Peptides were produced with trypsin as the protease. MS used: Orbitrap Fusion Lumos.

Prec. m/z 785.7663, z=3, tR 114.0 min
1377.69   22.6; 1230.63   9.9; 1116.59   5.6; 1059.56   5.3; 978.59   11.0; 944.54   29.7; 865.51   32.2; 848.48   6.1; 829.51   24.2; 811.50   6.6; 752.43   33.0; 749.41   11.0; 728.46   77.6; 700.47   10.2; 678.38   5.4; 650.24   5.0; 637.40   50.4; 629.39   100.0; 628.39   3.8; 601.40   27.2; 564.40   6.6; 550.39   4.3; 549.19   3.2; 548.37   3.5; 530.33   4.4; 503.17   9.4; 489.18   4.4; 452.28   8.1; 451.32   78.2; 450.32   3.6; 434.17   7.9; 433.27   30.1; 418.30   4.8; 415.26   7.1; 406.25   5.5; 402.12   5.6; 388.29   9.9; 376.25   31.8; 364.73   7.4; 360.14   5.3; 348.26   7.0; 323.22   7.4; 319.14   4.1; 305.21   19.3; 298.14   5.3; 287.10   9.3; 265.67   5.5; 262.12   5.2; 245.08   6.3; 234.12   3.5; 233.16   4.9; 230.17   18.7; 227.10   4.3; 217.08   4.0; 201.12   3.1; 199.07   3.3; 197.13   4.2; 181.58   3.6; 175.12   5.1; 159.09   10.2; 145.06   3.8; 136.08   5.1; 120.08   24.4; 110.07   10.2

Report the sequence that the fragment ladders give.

Precursor (3+) at m/z 785.7663: neutral mass 2354.277 Da.

y ladder, starting at 19.018 for water plus a proton, read from the C-terminus:
y1 451.32: +432.30 = K(+304.21)
y2 637.40: +186.08 = W
y3 752.43: +115.03 = D
y4 865.51: +113.08 = L/I
y5 978.59: +113.08 = L/I
Whole peptide (MH+) minus the last y ion: 1376.69 = a gap, left open

b series from the N-terminal end, starting value H+ (1.007):
b1 376.25: +375.24 = A with the terminal +304.21
b2 433.27: +57.02 = G
b3 530.33: +97.06 = P
b4 629.39: +99.06 = V
b5 728.46: +99.07 = V
b6 829.51: +101.05 = T
b7 944.54: +115.03 = D
b8 1059.56: +115.02 = possibly D
b9 1116.59: +57.03 = G
b10 1230.63: +114.04 = N
b11 1377.69: +147.06 = F

Together the steps give (tmtpro)-AGPVVTD(115.02 Da)GNFLLDWK(tmtpro), with each open stretch written as its mass. L is written for L/I.

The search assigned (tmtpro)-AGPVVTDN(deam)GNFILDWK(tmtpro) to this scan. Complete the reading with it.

115.02: N(deam), 115.027 by calculation
Whole peptide: calculated 2354.277 Da, measured 2354.277.

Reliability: 99%
Peak assignments:
immonium F: 120.08
immonium W: 159.09
internal PV: 197.13
internal TD-H2O: 199.07
internal VT: 201.12
internal TD: 217.08
internal NF-CO: 234.12
internal NF: 262.12
internal N(deam)GN: 287.10
tag ion: 305.21
internal GNF: 319.14
a1: 348.26
b1: 376.25
internal DN(deam)GN: 402.12
b2-H2O: 415.26
b2: 433.27
internal N(deam)GNF: 434.17
y1: 451.32
b3: 530.33
a4: 601.40
b4: 629.39
y2: 637.40
a5: 700.47
b5: 728.46
y3: 752.43
b6-H2O: 811.50
b6: 829.51
y4-NH3: 848.48
y4: 865.51
b7: 944.54
y5: 978.59
b8: 1059.56
b9: 1116.59
b10: 1230.63
b11: 1377.69